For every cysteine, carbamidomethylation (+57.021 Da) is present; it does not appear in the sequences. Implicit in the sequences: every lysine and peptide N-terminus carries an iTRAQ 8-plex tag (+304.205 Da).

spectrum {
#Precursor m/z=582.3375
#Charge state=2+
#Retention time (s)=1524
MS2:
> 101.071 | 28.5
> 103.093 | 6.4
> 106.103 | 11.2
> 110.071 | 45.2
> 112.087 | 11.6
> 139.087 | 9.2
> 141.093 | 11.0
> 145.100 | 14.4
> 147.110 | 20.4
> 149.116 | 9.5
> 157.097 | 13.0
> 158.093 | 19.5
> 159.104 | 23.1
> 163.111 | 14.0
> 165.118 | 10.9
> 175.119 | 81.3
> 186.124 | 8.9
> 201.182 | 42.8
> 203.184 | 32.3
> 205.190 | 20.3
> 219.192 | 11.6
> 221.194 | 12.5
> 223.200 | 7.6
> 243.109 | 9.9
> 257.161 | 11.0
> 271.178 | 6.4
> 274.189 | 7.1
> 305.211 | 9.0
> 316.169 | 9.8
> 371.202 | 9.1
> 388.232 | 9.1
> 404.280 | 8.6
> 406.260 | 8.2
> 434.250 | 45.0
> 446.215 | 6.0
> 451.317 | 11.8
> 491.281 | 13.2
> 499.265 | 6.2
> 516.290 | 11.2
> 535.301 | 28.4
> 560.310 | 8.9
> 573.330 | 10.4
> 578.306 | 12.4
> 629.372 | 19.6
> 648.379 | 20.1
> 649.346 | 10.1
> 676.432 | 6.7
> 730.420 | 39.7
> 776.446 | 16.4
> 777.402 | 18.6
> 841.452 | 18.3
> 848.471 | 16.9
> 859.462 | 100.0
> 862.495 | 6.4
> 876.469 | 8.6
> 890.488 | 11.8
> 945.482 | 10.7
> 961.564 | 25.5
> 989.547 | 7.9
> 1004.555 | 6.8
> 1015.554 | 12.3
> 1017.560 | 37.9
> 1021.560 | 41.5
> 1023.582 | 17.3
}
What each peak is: imm(Q) (101.071), imm(R-NH3) (112.087), y1-NH3 (158.093), y1 (175.119), y2-NH3 (257.161), y2 (274.189), whole tag (305.211), y3-NH3 (371.202), y3 (388.232), a1 (406.260), b1 (434.250), y4-NH3 (499.265), y4 (516.290), b2 (535.301), p-H2O++ (573.330), y5 (629.372), b3 (648.379), y6 (730.420), b4 (776.446), a5 (862.495), b5 (890.488), a6 (961.564), b6 (989.547)
Best candidate: ETLQNVR, probability 99%
PTMs: only the fixed ones
Calculated monoisotopic mass: 1162.6613 Da
Intensity explained: 38%
Backbone bonds with an ion: 6 of 6
Measured neutral mass: 1162.660 Da

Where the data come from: Taxonomy: Capra hircus. Sample conditions: strain: Anhui white goat; material: ovary; itraq mix: prepubertal and pubertal ovaries. Digest: trypsin. The peptides were measured on Q Exactive HF.